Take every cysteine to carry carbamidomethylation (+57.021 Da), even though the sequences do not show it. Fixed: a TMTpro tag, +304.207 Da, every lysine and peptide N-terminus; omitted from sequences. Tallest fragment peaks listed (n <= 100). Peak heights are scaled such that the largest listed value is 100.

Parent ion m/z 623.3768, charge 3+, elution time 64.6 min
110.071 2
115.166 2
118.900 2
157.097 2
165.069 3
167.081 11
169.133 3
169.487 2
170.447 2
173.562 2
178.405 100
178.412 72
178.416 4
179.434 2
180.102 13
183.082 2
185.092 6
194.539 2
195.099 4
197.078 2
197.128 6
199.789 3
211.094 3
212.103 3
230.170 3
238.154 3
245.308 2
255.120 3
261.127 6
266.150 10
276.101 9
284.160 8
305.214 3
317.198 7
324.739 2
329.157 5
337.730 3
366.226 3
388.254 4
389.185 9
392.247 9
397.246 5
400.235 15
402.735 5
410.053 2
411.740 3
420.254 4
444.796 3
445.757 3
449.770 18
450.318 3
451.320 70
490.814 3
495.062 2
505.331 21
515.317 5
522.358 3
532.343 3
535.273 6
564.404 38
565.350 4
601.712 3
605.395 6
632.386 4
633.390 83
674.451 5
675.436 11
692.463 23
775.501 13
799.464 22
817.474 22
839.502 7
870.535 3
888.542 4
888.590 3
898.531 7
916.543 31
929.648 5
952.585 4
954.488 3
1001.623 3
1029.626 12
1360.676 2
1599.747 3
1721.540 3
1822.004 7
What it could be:
- SLQPSVLM(ox)QLK (prob. 0.99)
Mods: oxidation on M8
Molecular formula: C71[13C]14H148N16[15N]4O23S
Theoretical neutral mass: 1867.1098 Da
Share of listed intensity explained: 56%
Bonds covered: 9 of 10
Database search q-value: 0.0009
Organism: Homo sapiens
Measured neutral mass: 1867.109 Da
Order taken from the database: P4-S5
Peak assignments: internal-PS-CO = 157.10, internal-PS-H2O = 167.08, internal-PS = 185.09, internal-LM(ox) = 261.13, internal-PSV-H2O = 266.15, internal-M(ox)Q = 276.10, internal-PSV = 284.16, intact tag = 305.21, y4-CH4SO^2 = 388.25, internal-LM(ox)Q = 389.19, b1 = 392.25, internal-PSVL = 397.25, y4-NH3^2 = 411.74, y4^2 = 420.25, y1 = 451.32, b2 = 505.33, y2 = 564.40, a3 = 605.40, b3 = 633.39, y3-H2O = 674.45, y3-NH3 = 675.44, y3 = 692.46, y4-CH4SO = 775.50, b5-H2O = 799.46, b5 = 817.47, y4 = 839.50, a6 = 888.54, y5-CH4SO = 888.59, b6-H2O = 898.53, b6 = 916.54, y5 = 952.59, b7 = 1029.63

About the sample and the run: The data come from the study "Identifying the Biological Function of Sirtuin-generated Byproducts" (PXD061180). Origin (species): Homo sapiens. Enzyme: trypsin. The fragmentation method was HCD, and the measurements were made on Orbitrap Fusion Lumos.